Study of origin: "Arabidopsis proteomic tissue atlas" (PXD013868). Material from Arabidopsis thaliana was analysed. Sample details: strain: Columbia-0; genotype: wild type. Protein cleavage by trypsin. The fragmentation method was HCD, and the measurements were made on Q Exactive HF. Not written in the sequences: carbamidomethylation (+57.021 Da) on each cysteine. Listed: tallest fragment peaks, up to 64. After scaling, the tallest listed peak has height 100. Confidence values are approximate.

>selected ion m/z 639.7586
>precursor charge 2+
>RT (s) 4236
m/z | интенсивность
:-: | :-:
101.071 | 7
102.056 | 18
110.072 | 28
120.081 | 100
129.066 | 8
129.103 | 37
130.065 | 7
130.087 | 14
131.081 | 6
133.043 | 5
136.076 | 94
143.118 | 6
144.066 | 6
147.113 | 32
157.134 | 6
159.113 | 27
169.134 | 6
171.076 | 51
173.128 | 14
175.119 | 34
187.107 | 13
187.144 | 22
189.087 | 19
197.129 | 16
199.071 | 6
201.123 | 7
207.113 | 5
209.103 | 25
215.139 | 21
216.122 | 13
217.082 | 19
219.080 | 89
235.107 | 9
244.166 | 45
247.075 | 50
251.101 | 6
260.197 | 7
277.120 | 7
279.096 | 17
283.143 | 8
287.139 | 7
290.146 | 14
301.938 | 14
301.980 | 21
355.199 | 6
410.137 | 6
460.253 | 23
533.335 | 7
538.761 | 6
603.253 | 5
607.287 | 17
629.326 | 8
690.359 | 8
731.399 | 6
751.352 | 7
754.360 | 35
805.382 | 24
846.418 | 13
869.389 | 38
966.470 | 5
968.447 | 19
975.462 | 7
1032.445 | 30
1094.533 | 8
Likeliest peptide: DMYDFM[Oxidation]AVDR, 0.99
Calculated mass: 1277.5057 Da; Precursor error: -2.4 ppm; Share of listed intensity explained: 49%; Residues the ladder does not order: D1-M2, A7-V8
Annotated peaks:
ion	m/z
imm F	120.081
imm Y	136.076
y1	175.119
a2	219.080
b2	247.075
int. YD-CO	251.101
int. YD	279.096
y2	290.146
b3	410.137
y4	460.253
y5	607.287
y6-CH4SO	690.359
y6	754.360
y7-CH4SO	805.382
y7	869.389
y8-CH4SO	968.447
y8	1032.445